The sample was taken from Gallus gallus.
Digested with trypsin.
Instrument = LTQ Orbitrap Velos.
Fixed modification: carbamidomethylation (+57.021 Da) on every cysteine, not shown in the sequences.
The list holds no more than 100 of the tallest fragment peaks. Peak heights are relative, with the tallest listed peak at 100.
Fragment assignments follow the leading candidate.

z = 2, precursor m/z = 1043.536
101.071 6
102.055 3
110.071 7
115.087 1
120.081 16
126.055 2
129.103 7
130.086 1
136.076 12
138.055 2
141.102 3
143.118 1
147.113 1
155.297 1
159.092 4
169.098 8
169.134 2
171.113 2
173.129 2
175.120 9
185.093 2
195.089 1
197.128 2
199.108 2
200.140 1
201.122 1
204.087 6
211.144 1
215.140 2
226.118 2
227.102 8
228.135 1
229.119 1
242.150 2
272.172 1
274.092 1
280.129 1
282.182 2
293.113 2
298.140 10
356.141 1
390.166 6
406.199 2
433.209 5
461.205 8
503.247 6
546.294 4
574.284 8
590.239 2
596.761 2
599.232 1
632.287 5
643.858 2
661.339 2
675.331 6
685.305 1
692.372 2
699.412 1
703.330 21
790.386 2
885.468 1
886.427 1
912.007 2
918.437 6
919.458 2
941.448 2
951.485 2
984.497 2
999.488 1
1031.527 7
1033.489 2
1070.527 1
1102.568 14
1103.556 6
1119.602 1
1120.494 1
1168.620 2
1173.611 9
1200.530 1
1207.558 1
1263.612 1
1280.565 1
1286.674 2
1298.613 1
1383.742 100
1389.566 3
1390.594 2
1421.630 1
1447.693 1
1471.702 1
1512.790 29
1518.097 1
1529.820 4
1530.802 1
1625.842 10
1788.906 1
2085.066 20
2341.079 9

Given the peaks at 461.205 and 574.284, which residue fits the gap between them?
Peak-to-peak difference 113.079; matches leucine or isoleucine (L/I), residue mass 113.084.

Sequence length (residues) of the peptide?
18 residues long.

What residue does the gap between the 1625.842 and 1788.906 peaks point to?
With a residue mass of 163.063, tyrosine (Y) matches the gap of 163.064.

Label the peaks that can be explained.
175.120,y1 +R
661.339,y5
790.386,y6 +E
918.437,y7 +Q
1031.527,y8 +L
1102.568,y9 +A
1173.611,y10 +A
1286.674,y11 +L
643.858,y11²⁺
1383.742,y12 +P
692.372,y12²⁺
1512.790,y13 +E
1625.842,y14 +L
1788.906,y15 +Y
169.098,b2 +AP
298.140,b3 +E
461.205,b4 +Y
574.284,b5 +L
703.330,b6 +E
984.497,b9 +PLA
1168.620,b11 +AL
999.488,y17-NH3²⁺
280.129,b3-H2O
141.102,a2
433.209,a4
546.294,a5
675.331,a6
199.108,PE-CO internal
211.144,PL internal
227.102,PE internal
242.150,LQ internal
282.182,PLA internal
293.113,EY internal
390.166,PEY internal
406.199,EYL internal
503.247,PEYL internal
632.287,PEYLE internal
101.071,imm Q
102.055,imm E
136.076,imm Y

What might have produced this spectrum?
APEYLEPLAALQENMQIR
ID confidence: 99%
Other candidates: -

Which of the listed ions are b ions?
b2, b3, b4, b5, b6, b9 and b11.

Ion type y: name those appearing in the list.
y1, y5, y6, y7, y8, y9, y10, y11, y12, y13, y14 and y15.